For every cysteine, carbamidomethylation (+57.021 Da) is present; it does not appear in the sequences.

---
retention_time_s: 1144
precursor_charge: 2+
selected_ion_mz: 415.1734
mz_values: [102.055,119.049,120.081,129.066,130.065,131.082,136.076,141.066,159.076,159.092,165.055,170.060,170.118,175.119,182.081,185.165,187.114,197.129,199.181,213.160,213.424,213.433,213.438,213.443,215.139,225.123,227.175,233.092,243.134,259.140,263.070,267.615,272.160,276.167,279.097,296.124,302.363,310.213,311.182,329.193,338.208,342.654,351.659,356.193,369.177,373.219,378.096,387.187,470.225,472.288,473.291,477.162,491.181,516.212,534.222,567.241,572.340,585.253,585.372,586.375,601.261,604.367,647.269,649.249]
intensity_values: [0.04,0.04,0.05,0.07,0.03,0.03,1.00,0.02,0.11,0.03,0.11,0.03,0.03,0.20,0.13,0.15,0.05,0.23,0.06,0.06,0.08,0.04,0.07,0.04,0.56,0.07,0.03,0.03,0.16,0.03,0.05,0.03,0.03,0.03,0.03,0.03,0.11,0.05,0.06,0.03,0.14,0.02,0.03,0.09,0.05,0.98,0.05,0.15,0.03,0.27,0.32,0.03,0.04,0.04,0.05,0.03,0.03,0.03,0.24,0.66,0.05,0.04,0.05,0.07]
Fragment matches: y1 at 182.081; y2 at 296.124; b2 at 159.076; b3 at 272.160; b4 at 387.187; b5 at 534.222; y2-NH3 at 279.097; b2-H2O at 141.066; b4-H2O at 369.177; b5-CH4SO at 470.225; b5-H2O at 516.212; a2 at 131.082; Y immonium at 136.076
Candidate peptides:
* TGLDM(ox)NY [0.85]
Formula: C34H52N8O14S
Monoisotopic mass: 828.3324 Da
Bonds covered: 5 of 6
Precursor neutral mass: 828.332 Da

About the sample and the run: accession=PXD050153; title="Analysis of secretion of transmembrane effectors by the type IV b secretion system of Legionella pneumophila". Biological source: Legionella pneumophila. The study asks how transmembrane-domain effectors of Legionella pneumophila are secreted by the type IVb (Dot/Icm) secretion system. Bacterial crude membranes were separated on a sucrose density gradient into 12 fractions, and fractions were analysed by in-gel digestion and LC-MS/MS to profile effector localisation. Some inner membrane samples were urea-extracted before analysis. The sample was digested using trypsin. Peptides were fragmented with HCD and the spectra were recorded on Q Exactive.